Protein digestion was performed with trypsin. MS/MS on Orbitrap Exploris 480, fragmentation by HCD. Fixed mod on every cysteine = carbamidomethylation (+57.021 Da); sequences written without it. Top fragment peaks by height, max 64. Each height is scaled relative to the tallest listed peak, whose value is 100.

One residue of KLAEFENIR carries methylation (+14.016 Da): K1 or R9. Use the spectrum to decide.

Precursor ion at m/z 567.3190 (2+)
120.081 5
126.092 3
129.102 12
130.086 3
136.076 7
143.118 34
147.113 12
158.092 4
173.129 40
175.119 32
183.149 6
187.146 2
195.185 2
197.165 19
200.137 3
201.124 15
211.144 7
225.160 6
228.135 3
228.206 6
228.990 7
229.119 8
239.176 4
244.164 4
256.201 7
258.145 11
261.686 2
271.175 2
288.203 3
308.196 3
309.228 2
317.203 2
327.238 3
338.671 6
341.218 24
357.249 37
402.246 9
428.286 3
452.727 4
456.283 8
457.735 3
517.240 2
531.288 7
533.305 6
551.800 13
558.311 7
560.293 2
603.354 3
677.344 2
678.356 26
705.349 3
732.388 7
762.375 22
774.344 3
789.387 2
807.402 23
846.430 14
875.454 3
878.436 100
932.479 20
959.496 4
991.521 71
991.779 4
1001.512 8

The fragment evidence, y1 at 175.119, y7 at 878.436 and y8 at 991.521, agrees with K1 but not with R9. The modification resides on K1; written in full, K(me)LAEFENIR.

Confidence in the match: good
Peak assignments:
| m/z | ion |
|---|---|
| 120.081 | immonium F |
| 158.092 | y1-NH3 |
| 175.119 | y1 |
| 200.137 | internal NI-CO |
| 228.135 | internal NI |
| 228.206 | a2 |
| 239.176 | b2-NH3 |
| 256.201 | b2 |
| 271.175 | y2-NH3 |
| 288.203 | y2 |
| 309.228 | b3-H2O |
| 327.238 | b3 |
| 402.246 | y3 |
| 428.286 | a4 |
| 456.283 | b4 |
| 531.288 | y4 |
| 558.311 | parent-H2O 2+ |
| 603.354 | b5 |
| 678.356 | y5 |
| 732.388 | b6 |
| 789.387 | y6-H2O |
| 807.402 | y6 |
| 846.430 | b7 |
| 878.436 | y7 |
| 991.521 | y8 |